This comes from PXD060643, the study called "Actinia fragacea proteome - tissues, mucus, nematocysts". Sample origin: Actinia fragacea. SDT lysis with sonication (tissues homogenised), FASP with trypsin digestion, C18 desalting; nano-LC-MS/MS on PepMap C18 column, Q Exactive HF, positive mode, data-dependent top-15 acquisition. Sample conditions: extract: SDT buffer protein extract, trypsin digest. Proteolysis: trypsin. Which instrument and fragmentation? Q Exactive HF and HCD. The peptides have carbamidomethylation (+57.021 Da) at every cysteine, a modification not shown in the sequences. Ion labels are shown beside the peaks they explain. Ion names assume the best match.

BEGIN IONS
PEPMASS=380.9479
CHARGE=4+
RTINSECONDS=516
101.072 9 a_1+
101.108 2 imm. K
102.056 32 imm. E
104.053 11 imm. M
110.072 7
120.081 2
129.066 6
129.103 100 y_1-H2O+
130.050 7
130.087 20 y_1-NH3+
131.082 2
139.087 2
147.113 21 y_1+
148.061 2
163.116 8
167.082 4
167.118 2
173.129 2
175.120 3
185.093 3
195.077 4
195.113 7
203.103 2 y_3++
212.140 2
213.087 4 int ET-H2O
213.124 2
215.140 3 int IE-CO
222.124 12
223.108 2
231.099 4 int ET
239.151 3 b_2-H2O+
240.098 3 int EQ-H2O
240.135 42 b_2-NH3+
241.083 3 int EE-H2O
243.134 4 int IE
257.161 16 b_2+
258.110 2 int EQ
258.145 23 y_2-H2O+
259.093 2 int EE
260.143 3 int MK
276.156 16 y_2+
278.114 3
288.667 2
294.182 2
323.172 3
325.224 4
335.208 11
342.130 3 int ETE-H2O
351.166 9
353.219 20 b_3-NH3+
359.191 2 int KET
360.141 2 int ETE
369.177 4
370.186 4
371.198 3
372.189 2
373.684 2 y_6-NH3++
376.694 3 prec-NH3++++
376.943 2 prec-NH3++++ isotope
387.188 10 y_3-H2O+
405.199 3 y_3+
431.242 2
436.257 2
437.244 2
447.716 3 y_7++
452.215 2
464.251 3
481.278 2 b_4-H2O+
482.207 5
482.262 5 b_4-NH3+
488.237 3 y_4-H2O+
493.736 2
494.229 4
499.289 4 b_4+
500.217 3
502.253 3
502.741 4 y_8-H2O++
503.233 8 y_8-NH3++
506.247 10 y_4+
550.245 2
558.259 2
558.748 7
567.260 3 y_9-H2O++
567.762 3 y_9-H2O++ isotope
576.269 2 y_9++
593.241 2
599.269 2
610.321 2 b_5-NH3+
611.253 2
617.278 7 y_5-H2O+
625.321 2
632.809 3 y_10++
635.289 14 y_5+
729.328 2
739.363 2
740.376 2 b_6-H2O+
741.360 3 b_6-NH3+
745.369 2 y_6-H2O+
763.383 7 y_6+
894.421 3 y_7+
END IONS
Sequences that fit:
- QKIEQMKETEEK (0.99)
PTMs: none; Formula: C63H109N17O24S; Monoisotopic mass: 1519.7552 Da; Explained intensity: 72%; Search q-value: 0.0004; Protein match: Myosin heavy chain, striated muscle-like isoform X1 (LOC116299520, A0A6P8IE54); Order not shown by the fragments: Q1-K2